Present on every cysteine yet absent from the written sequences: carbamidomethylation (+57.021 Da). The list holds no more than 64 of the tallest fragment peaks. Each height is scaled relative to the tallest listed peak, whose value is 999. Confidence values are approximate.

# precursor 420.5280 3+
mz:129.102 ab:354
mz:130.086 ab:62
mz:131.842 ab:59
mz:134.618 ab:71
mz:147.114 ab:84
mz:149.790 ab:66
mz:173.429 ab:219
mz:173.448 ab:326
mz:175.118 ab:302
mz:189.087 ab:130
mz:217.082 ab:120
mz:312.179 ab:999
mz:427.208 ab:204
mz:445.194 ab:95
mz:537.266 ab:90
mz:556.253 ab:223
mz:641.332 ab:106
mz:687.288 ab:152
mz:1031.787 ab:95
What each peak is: {"175.118": "y1 +R", "312.179": "y2 +H", "427.208": "y3 +D", "556.253": "y4 +E", "687.288": "y5 +M", "189.087": "int(SE-CO)", "217.082": "int(SE)", "445.194": "int(VSEE)"}
Best match: KVSEEMEDHR, probability 99%
Mods: none | Calculated monoisotopic mass: 1258.5612 Da | Explained intensity: 59% | Backbone bonds with an ion: 5 of 9 | Residues whose order the peaks leave open: K1-E5

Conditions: The sample was obtained from Mus musculus. Sample conditions: material: testis lysate; treatment: SLX/SLXL1 antibody immunoprecipitation. Enzyme used for proteolysis: trypsin. Spectra were acquired by HCD fragmentation.